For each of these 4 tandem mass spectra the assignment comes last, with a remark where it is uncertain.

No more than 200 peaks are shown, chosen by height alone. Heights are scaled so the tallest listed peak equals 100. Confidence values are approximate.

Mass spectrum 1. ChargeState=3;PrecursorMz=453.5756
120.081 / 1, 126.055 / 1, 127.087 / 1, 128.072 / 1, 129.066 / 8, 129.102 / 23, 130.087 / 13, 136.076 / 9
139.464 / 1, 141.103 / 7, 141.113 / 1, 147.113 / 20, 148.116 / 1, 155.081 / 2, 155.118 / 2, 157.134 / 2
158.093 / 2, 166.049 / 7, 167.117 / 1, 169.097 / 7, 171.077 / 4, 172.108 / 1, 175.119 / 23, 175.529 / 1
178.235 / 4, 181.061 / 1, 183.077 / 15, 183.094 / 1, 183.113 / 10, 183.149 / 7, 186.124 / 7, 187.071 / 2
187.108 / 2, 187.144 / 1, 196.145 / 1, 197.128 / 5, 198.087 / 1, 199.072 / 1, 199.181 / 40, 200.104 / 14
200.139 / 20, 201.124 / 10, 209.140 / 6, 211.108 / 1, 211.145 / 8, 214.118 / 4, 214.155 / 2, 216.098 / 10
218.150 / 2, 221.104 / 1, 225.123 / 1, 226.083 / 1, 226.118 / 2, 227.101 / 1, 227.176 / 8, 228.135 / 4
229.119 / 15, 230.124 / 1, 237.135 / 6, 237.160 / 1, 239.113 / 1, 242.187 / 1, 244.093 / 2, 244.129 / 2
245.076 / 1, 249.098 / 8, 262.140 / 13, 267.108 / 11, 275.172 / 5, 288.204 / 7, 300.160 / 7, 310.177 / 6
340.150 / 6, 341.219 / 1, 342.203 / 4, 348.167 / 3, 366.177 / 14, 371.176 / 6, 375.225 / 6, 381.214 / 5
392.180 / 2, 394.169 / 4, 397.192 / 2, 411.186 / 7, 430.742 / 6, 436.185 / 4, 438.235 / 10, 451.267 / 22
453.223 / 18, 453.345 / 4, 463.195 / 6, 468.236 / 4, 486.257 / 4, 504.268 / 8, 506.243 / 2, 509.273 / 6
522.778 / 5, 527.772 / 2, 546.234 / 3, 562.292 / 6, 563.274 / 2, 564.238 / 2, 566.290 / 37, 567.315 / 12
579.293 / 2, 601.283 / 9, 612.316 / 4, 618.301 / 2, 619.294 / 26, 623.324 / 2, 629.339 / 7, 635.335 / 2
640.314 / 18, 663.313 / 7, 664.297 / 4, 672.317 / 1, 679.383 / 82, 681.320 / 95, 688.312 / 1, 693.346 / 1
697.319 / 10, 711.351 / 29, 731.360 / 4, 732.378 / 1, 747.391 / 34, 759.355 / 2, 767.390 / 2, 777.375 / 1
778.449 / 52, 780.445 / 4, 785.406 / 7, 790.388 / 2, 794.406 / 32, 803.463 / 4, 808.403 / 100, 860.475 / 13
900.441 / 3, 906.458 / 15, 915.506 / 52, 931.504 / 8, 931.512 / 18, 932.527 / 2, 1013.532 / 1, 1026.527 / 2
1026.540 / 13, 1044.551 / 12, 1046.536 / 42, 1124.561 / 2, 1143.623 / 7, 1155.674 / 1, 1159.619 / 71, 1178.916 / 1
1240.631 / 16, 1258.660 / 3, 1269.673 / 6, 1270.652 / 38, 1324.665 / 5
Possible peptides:
- AQLDALKDELDK [very strong]
Precursor error: -2.9 ppm
Matched intensity: 26%
Protein: Protein hook (LOC113496462, A0A7E5VTM7)
Residues the ladder does not order: A1-Q2
Ion assignments: 129.102 y1-H2O | 130.087 y1-NH3 | 147.113 y1 | 148.116 y1 iso1 | 172.108 a2 | 183.077 b2-NH3 | 200.104 b2 | 244.129 y2-H2O | 262.140 y2 | 375.225 y3 | 411.186 b4-NH3 | 430.742 y7²⁺ | 486.257 y4-H2O | 504.268 y4 | 601.283 y5-H2O | 619.294 y5 | 635.335 y11-H2O²⁺ | 747.391 y6 | 860.475 y7 | 931.512 y8 | 1046.536 y9 | 1159.619 y10 | 1269.673 y11-H2O | 1270.652 y11-NH3

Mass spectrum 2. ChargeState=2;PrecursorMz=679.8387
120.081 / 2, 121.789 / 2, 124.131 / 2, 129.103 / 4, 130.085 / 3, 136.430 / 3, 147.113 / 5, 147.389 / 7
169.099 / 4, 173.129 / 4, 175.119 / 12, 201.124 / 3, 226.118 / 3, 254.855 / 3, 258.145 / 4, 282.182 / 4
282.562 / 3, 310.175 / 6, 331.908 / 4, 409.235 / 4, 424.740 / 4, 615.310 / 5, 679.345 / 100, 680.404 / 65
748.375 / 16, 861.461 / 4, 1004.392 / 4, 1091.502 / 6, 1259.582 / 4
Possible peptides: no reliable match

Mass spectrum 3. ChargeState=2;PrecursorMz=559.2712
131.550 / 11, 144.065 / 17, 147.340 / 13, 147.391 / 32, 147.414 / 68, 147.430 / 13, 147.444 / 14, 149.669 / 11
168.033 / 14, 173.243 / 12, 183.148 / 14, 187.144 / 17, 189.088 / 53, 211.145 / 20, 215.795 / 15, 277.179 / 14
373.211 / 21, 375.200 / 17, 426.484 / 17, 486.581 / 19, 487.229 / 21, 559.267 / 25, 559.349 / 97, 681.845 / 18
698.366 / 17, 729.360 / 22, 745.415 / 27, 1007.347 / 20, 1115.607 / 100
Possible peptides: unassigned

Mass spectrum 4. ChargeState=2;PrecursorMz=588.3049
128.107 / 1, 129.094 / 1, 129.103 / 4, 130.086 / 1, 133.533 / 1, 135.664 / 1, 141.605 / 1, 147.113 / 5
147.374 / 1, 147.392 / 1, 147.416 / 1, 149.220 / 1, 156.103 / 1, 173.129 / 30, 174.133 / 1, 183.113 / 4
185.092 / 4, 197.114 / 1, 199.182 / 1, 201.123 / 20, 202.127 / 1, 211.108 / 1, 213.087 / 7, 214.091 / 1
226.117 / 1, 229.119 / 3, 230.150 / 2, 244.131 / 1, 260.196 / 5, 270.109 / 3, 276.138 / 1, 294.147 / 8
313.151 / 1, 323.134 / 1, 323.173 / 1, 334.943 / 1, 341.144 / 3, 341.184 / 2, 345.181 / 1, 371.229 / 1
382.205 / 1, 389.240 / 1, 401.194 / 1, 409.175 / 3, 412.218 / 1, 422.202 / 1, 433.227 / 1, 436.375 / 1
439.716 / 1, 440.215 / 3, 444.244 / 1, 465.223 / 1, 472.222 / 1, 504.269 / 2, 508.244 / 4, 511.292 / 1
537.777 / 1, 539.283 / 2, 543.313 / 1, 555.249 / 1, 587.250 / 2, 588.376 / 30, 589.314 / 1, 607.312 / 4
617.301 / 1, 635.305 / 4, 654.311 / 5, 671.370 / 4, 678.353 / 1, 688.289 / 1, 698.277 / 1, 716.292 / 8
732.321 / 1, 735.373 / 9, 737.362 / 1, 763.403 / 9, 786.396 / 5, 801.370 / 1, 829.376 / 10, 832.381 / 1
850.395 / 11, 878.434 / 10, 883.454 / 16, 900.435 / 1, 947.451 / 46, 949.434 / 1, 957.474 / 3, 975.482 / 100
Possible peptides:
- TVPDKMDEIK [strong]
Precursor error: +4.1 ppm
Matched intensity: 54%
Residues the ladder does not order: none
Ion assignments: 129.103 y1-H2O | 130.086 y1-NH3 | 147.113 y1 | 173.129 a2 | 174.133 a2 iso1 | 183.113 b2-H2O | 185.092 int. PD-CO | 201.123 b2 | 202.127 b2 iso1 | 213.087 int. PD | 214.091 int. PD iso1 | 244.131 int. DK | 260.196 y2 | 341.184 int. PDK | 371.229 y3-H2O | 382.205 y6²⁺ | 389.240 y3 | 439.716 y7²⁺ | 472.222 int. PDKM | 504.269 y4 | 537.777 y9²⁺ | 587.250 int. PDKMD | 617.301 y5-H2O | 635.305 y5 | 716.292 int. PDKMDE | 763.403 y6 | 878.434 y7 | 957.474 y8-H2O | 975.482 y8

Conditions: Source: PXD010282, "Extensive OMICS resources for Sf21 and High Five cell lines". Species in the dataset: Spodoptera frugiperda and Trichoplusia ni. Digestion was done with trypsin. These are deconvoluted peaks, so an ion of higher charge, the precursor included, can appear at its 1+ m/z.